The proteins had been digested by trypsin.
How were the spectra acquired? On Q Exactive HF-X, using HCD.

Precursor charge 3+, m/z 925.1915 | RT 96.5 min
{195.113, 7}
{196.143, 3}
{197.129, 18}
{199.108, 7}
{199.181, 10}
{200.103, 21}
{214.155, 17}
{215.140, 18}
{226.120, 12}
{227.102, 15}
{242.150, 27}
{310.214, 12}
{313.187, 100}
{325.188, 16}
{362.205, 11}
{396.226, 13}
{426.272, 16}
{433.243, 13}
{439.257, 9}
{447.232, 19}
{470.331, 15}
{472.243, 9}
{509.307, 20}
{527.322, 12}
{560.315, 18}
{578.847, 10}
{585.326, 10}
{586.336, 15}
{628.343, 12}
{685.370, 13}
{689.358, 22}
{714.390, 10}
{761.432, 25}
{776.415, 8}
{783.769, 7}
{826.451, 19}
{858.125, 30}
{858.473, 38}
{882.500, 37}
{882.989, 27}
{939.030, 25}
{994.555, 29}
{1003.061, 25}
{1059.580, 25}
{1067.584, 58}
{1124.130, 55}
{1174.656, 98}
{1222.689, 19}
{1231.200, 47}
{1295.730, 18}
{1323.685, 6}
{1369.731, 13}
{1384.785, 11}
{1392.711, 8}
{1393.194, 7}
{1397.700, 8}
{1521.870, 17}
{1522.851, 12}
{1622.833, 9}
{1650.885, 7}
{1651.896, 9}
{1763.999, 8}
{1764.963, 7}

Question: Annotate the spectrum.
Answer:
- 362.21: y3 +NTK
- 433.24: y4 +A
- 578.85: y10^2+
- 1384.79: y12 +LD
- 1521.87: y13 +H
- 761.43: y13^2+
- 1650.89: y14 +E
- 1764.00: y15 +L
- 882.50: y15^2+
- 939.03: y16^2+ +I
- 1003.06: y17^2+ +Q
- 1067.58: y18^2+ +E
- 1124.13: y19^2+ +L
- 1174.66: y20^2+ +T
- 1231.20: y21^2+ +L
- 313.19: b3 +LAQ
- 426.27: b4 +L
- 527.32: b5 +T
- 994.56: y17-NH3^2+
- 1222.69: y21-NH3^2+
- 509.31: b5-H2O
- 197.13: int(LT-H2O)
- 200.10: int(AQ)
- 214.16: int(QL-CO)
- 215.14: int(LT)
- 242.15: int(QL)
- 472.24: int(TLEQ)
- 1651.90: y14 isotope

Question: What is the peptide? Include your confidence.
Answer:
1) LAQLTLEQILEHLDNLRLNLANTK 0.99

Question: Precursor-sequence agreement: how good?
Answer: Theoretical m/z 925.1905; mass error +1.0 ppm.

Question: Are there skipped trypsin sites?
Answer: Count: 1. Location: after R17.

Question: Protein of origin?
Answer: Integrator complex subunit 3 (Ints3, Q7TPD0), residues 914 to 937.